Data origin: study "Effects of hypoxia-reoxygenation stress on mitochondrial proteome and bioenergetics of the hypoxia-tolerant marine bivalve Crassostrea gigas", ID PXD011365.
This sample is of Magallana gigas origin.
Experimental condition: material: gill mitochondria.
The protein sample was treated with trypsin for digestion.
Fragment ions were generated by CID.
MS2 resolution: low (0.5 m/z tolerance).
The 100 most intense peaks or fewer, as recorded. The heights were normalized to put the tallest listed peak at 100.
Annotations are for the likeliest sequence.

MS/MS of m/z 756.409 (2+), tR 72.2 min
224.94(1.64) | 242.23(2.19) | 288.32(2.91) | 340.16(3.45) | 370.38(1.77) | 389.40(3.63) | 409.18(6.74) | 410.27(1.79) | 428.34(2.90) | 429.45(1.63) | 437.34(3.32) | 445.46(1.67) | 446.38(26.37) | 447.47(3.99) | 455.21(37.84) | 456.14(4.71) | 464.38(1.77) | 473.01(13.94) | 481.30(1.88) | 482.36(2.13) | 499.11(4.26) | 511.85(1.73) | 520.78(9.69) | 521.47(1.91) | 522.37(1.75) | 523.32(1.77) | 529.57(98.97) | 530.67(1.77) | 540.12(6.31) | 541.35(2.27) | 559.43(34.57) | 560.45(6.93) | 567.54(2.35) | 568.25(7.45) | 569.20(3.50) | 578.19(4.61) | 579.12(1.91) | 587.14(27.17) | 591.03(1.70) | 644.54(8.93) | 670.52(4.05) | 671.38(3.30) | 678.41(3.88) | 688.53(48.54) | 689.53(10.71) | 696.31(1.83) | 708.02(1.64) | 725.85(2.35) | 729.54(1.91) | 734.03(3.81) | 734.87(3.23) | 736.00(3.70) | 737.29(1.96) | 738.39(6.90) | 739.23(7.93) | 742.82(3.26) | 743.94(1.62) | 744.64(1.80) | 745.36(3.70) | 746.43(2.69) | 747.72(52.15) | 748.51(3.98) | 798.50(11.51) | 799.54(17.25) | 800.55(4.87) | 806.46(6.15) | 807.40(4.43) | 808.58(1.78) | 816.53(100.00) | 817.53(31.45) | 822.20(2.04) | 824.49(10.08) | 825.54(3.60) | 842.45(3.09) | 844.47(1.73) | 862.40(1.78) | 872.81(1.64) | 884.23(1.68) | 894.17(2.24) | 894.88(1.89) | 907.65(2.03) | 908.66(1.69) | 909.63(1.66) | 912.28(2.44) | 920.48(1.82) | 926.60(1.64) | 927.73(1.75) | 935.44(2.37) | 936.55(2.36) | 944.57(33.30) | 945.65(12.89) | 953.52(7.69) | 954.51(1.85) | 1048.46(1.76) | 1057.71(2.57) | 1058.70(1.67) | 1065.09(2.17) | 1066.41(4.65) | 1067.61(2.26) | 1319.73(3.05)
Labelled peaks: 288.32 y2, 340.16 b3, 389.40 y3, 428.34 y4-H2O, 437.34 b4-H2O, 446.38 y4, 447.47 y4 13C, 455.21 b4, 456.14 b4 13C, 473.01 y8 2+, 529.57 y9 2+, 559.43 y5, 560.45 y5 13C, 568.25 b5, 569.20 b5 13C, 587.14 y10 2+, 644.54 y11 2+, 670.52 y6-H2O, 678.41 b6-H2O, 688.53 y6, 689.53 y6 13C, 747.72 parent-H2O 2+, 798.50 y7-H2O, 799.54 y7-NH3, 800.55 y7-NH3 13C, 806.46 b7-H2O, 816.53 y7, 817.53 y7 13C, 824.49 b7, 825.54 b7 13C, 935.44 b8-H2O, 944.57 y8, 945.65 y8 13C, 953.52 b8, 954.51 b8 13C, 1057.71 y9, 1058.70 y9 13C, 1319.73 b12-H2O
Leading candidate: [Gln->pyro-Glu]-QLDDLKQELGTLR
Confidence: 0.99
Other contenders: none close
Modifications: cyclisation to pyroglutamate on the N-terminus; Intensity explained: 80%; Backbone bonds with an ion: 10 of 12; Precursor neutral mass: 1510.803 Da